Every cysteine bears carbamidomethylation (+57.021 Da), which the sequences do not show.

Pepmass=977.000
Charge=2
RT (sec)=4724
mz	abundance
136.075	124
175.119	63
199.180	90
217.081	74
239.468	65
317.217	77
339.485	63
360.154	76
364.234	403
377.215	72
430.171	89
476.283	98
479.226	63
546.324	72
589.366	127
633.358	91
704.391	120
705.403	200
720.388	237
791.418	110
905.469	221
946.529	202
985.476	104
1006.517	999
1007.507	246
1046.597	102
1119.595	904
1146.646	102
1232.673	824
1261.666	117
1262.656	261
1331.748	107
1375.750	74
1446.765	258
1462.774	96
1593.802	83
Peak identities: [(317.217, "y3"), (360.154, "b4"), (546.324, "y5"), (633.358, "y6"), (720.388, "y7"), (791.418, "y8"), (905.469, "y9"), (1006.517, "y10"), (1119.595, "y11"), (1232.673, "y12"), (1331.748, "y13"), (1446.765, "y14")]
Best match: SSQGFDVLITNASSTQGIK
Reliability: 0.99
Alternative assignments: nothing close
Mods: none; Elemental formula: C83H137N23O31; Share of listed intensity explained: 57%; Backbone bonds with an ion: 12 of 18; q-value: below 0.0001; Protein's organism: Streptococcus mutans; Measured neutral mass: 1951.985 Da

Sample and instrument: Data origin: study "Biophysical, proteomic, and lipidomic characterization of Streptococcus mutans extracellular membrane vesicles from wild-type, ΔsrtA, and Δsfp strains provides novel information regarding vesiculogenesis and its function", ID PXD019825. Organism of origin: Streptococcus mutans serotype C. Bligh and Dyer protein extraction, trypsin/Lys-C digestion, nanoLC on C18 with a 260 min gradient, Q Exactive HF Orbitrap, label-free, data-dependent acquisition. Enzymatic digestion was performed using trypsin. The mass spectrometer was Q Exactive HF.